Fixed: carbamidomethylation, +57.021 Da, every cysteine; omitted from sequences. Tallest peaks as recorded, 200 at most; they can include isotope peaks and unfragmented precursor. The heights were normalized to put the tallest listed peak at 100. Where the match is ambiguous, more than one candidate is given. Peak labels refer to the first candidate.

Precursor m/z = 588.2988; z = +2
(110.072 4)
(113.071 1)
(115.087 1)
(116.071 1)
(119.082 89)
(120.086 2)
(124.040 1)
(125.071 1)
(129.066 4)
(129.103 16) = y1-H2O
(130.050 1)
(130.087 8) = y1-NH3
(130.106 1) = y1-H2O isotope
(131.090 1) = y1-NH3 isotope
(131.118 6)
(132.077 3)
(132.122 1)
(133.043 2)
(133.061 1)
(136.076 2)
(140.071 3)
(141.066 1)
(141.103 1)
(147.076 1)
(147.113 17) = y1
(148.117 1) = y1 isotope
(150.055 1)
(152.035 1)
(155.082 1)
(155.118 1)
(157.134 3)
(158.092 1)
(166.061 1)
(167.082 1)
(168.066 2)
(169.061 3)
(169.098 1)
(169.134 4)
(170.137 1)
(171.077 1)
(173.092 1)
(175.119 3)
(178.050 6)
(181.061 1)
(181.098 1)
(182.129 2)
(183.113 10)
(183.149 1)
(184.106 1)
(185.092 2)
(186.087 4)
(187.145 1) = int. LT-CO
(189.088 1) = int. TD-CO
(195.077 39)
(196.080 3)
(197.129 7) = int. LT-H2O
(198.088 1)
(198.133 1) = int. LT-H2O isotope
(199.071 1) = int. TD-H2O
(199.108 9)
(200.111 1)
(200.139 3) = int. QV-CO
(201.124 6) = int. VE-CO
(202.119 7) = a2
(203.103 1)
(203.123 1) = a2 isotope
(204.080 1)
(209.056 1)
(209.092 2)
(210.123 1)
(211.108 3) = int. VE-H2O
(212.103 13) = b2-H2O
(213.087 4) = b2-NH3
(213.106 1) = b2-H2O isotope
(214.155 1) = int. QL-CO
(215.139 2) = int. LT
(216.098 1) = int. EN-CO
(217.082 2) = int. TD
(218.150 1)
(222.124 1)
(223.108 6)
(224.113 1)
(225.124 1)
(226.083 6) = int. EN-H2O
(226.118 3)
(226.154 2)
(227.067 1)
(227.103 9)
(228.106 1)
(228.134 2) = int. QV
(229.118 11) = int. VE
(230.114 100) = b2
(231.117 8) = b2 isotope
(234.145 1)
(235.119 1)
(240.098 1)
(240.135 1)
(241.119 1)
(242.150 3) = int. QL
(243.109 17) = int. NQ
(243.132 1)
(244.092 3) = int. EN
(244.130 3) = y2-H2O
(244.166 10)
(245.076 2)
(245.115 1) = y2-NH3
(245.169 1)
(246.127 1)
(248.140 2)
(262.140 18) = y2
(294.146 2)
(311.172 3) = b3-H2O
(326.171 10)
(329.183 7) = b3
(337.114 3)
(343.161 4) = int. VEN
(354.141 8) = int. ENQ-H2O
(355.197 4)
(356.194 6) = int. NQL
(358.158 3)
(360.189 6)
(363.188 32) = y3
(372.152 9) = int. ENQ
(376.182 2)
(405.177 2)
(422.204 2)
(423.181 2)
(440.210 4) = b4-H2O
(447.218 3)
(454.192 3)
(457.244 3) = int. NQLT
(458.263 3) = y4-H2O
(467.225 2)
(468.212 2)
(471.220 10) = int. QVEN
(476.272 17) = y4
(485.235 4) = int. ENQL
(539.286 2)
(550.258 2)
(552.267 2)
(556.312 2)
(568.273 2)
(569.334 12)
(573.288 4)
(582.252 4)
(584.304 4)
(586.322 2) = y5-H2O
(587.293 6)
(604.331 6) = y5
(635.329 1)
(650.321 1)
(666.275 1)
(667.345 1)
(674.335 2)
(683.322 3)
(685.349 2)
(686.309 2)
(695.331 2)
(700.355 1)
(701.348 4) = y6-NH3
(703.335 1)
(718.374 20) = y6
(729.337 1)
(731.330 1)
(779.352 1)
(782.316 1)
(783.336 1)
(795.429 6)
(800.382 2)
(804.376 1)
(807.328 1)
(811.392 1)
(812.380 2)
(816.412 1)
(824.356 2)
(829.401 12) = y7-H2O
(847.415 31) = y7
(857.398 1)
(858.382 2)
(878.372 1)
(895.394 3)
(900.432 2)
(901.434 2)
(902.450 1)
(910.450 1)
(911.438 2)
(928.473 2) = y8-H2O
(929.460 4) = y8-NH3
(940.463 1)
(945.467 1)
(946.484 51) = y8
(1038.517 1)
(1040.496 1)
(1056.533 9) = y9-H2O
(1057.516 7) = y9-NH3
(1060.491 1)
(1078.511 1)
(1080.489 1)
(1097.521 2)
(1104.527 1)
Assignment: TQVENQLTDK
Chance of being right: 99%
PTMs: none
Intensity explained: 56%
Cleavages seen: 8 of 9
Order not shown by the fragments: T1-Q2

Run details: Organisms in this study: Spodoptera frugiperda and Trichoplusia ni. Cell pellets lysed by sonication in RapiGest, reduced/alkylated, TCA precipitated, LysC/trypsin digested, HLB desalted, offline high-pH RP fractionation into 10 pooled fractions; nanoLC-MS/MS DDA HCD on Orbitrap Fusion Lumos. Experimental condition: strain: Sf21; material: cells; extract: tryptic peptides, high pH reversed-phase prefractionated; method: MaxQuant Andromeda peak list, HCD FTMS. The proteins were cleaved with trypsin. Peaks come from MaxQuant's processed lists, in which most multiply charged fragments are given as 1+.